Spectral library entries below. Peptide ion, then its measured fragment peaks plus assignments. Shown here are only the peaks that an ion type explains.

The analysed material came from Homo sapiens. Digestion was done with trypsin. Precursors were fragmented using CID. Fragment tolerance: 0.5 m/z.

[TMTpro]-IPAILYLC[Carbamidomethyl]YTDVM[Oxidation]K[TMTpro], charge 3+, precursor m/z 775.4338
598.36  999 [y2], 451.30  463 [y1], 864.47  340 [b12(2+)], 812.46  329 [y4], 544.97  327 [b7(2+)], 418.33  255 [b1], 913.52  234 [y5], 756.86  216 [y9(2+) or b10(2+)], 1088.67  193 [b7], 699.45  186 [b4],
697.46  178 [y3], 975.71  171 [b6], 599.27  150 [y2 isotope], 747.88  140 [b10-H2O(2+) or y9-H2O(2+)], 937.42  129 [b13(2+)], 675.36  99 [y8(2+)], 1058.64  97 [y6-H2O], 928.45  96 [b13-H2O(2+)]
Posterior probability: 0.99

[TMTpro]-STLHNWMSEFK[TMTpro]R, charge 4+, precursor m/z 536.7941
701.82  999 [y8(2+)], 606.28  874 [b3], 429.21  535 [b5(2+)], 578.29  397 [a3], 493.19  367 [b2]
Posterior probability: 0.98

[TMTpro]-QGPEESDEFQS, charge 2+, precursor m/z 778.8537
769.80  999 [parent-H2O(2+)], 1176.50  925 [b8], 1323.57  567 [b9], 433.24  383 [b1], 845.37  360 [b5], 1177.49  251 [b8 isotope], 932.39  183 [b6], 1324.57  163 [b9 isotope], 1047.46  162 [b7], 1124.40  143 [y10],
716.32  139 [b4], 712.17  124 [y6], 607.16  99 [y5-H2O], 381.14  95 [y3], 234.07  84 [y2], 717.25  82 [b4 isotope], 846.37  76 [b5 isotope], 363.15  59 [y3-H2O]
Posterior probability: 0.99